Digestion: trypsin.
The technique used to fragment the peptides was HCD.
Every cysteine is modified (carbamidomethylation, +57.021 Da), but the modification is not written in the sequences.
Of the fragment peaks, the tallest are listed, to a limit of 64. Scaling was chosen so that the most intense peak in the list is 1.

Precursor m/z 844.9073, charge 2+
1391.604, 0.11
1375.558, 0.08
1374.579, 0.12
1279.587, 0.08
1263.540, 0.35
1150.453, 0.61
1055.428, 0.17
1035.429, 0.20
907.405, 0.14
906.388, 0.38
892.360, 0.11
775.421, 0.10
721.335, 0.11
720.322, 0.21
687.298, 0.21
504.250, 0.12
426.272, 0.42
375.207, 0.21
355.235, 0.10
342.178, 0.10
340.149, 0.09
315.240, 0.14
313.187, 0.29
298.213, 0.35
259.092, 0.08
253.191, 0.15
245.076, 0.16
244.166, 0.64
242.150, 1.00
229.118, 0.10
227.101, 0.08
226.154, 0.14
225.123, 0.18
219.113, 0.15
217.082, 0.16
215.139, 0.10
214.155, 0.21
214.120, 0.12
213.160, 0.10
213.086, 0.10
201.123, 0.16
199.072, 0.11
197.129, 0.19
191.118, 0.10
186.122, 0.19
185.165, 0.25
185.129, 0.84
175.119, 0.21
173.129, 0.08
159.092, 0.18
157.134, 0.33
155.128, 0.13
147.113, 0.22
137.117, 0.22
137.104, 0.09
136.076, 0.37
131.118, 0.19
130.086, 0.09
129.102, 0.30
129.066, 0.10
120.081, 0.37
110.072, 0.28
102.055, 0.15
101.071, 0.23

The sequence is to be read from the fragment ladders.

Since the precursor at m/z 844.9073 has charge 2+, its neutral mass is 1687.800 Da.

Start at 19.018 (water plus a proton) and follow the y series from the C-terminus:
y1 147.113: +128.095 = K
y2 244.166: +97.053 = P
y3 375.207: +131.041 = M
y4 504.250: +129.043 = E
y6 720.322: +216.072 = possibly D + T, or E + S (order not shown)
y ion 906.388: +186.066 = possibly W, or A + D, or E + G (order not shown)
y ion 1035.429: +129.041 = E
y ion 1150.453: +115.024 = D
y ion 1263.540: +113.087 = L/I
y ion 1391.604: +128.064 = Q
Subtracting the last y ion from MH+: 297.20 = a gap, not read here

b-ion ladder, read starting at the N-terminus, from a single proton (1.007):
b2 185.129: +184.122 = possibly A + L/I (order not shown)
b3 298.213: +113.084 = L/I
b4 426.272: +128.059 = Q

Sequence with mass gaps: (184.122 Da)LQLDE(186.066 Da)(216.072 Da)EMPK. Leu and Ile weigh the same, so both are written L.

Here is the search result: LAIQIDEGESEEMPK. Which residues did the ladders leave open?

LA accounts for the 184.122 gap (calc. 184.121).
GE accounts for the 186.066 gap (calc. 186.064).
SE accounts for the 216.072 gap (calc. 216.075).
The peptide's calculated mass is 1687.797 Da.

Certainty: 99%
Marked peaks:
- 101.071: imm Q
- 102.055: imm E
- 129.102: y1-H2O
- 130.086: y1-NH3
- 147.113: y1
- 157.134: a2
- 185.129: b2
- 226.154: y2-H2O
- 244.166: y2
- 298.213: b3
- 313.187: internal AIQ
- 355.235: internal IQI
- 375.207: y3
- 426.272: b4
- 504.250: y4
- 687.298: y12-H2O++
- 720.322: y6
- 906.388: y8
- 1035.429: y9
- 1150.453: y10
- 1263.540: y11
- 1374.579: y12-NH3
- 1391.604: y12